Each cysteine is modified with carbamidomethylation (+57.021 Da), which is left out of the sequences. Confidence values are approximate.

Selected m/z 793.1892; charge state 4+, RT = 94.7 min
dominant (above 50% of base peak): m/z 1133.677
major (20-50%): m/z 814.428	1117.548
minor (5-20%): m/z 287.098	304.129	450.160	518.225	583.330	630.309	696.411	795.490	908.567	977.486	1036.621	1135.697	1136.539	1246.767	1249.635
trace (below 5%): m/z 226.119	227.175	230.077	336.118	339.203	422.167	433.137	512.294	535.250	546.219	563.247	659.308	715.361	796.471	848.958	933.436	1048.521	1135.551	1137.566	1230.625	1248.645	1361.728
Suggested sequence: AITKGEDVYASLLLNDGYLPGALVLAHSLR
Certainty: 99%
PTMs: none
Monoisotopic mass: 3168.7183 Da
Mass error: +3.0 ppm
Share of listed intensity explained: 77%
Backbone bonds with an ion: 15 of 29
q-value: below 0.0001
Protein match: glycogenin glucosyltransferase (SMACR_06637, A0A8S8ZK61)
Location: 2-31
Precursor neutral mass: 3168.728 Da
Order not fixed by the main ion series: A1-D7, L14-Y18, G21-A22, H27-R30
Fragment annotation:
ion	m/z
internal-PGA	226.119
internal-LL	227.175
internal-ND	230.077
internal-NDG	287.098
internal-DGY	336.118
internal-LPGA	339.203
internal-NDGY	450.160
y4	512.294
y5	583.330
y6	696.411
b7	715.361
y7	795.490
b8	814.428
y8	908.567
b9	977.486
y10	1036.621
b10	1048.521
b11-H2O	1117.548
y11	1133.677
b11	1135.551
b12-H2O	1230.625
y12	1246.767
b12	1248.645
b13	1361.728

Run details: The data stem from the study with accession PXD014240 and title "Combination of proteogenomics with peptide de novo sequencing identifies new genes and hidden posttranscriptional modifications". The sample material stems from Sordaria macrospora. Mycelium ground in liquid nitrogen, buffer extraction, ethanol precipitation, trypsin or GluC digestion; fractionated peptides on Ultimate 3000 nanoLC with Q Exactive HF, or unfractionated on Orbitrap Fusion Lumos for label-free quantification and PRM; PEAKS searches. Conditions of this sample: strain: R19027 (wild type); genotype: wild type; genome: PRJNA391581; material: mycelium; time: 7 days; medium: BMM liquid medium; method: trypsin digestion, pH 8. The proteins had been digested by trypsin.